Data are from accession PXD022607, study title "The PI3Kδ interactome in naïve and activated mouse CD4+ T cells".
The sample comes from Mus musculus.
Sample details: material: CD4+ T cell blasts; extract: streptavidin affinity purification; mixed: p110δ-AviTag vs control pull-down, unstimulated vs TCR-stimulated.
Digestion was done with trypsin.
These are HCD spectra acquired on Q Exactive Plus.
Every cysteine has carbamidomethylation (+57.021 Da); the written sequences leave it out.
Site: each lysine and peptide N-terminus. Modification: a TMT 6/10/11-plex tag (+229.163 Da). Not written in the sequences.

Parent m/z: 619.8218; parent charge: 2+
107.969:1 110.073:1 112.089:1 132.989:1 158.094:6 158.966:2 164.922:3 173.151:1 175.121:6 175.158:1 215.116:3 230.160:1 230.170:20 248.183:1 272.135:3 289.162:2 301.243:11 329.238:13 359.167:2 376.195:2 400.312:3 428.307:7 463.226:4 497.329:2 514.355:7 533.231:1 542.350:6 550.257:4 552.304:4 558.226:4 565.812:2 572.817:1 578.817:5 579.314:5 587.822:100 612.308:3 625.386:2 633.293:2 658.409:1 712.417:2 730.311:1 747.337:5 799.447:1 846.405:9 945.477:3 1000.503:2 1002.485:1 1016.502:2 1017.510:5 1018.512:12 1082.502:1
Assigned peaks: 175.121 = y1, 289.162 = y3, 376.195 = y4, 463.226 = y5, 550.257 = y6, 329.238 = b1, 428.307 = b2, 542.350 = b3, 158.094 = y1-NH3, 215.116 = y2-NH3, 272.135 = y3-NH3, 359.167 = y4-NH3, 533.231 = y6-NH3, 633.293 = y7-CH4SO, 747.337 = y8-CH4SO, 846.405 = y9-CH4SO, 625.386 = b4-CH4SO, 712.417 = b5-CH4SO, 799.447 = b6-CH4SO, 301.243 = a1, 400.312 = a2, 514.355 = a3, 587.822 = precursor-CH4SO^2, 230.170 = whole tag
Proposed peptide: VVNM[Oxidation]SSSGGR
Confidence: almost certain, 99%
Runners-up: nothing close
Chemical formula: C46[13C]4H88N15[15N]O18S | Share of listed intensity explained: 76% | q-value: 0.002 | From protein: Short-chain dehydrogenase/reductase family 9C member 7 (Sdr9c7, Q8K3P0) | Protein positions: 155-164 | Species: Mus musculus | Observed mass: 1237.629 Da